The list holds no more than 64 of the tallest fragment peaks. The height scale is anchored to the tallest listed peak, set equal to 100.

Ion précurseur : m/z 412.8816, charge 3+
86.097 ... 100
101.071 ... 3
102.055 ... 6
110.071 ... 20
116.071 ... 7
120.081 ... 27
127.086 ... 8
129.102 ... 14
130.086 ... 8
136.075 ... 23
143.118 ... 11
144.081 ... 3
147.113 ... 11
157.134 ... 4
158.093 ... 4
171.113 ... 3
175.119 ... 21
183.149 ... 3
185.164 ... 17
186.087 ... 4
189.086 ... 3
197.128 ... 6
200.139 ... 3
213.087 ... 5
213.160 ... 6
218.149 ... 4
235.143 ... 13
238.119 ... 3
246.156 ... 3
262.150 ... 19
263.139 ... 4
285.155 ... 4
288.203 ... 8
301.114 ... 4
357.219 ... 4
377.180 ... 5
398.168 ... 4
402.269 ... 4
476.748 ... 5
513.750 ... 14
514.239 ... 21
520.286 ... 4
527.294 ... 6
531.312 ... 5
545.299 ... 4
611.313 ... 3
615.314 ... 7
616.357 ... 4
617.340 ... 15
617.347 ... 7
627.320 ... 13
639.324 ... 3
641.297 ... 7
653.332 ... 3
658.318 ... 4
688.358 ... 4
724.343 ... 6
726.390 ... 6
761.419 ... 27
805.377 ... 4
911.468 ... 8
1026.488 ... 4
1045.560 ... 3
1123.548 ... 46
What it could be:
1) LPDGQVLHDSR (very strong)
Elemental formula: C52H85N17O18
Precursor mass error: -2.3 ppm
Residues the ladder does not order: G4-Q5
Fragment annotation: 86.097 (L/I immonium), 101.071 (Q immonium), 110.071 (H immonium), 158.093 (y1-NH3), 175.119 (y1), 183.149 (a2), 185.164 (VL-CO internal), 186.087 (GQ internal), 213.087 (PD internal), 213.160 (VL internal), 262.150 (y2), 285.155 (GQV internal), 301.114 (DGQ internal), 377.180 (y3), 398.168 (PDGQ internal), 513.750 (y9^2+), 514.239 (y4), 627.320 (y5), 726.390 (y6), 911.468 (y8), 1026.488 (y9), 1123.548 (y10)

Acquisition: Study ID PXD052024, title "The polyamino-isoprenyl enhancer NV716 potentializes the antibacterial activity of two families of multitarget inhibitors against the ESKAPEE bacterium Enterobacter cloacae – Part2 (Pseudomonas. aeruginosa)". Derived from Pseudomonas aeruginosa BWHPSA046. The proteins were cleaved with trypsin. Measured on Q Exactive Plus. Fragment peaks have been charge-reduced to 1+ wherever their charge could be determined.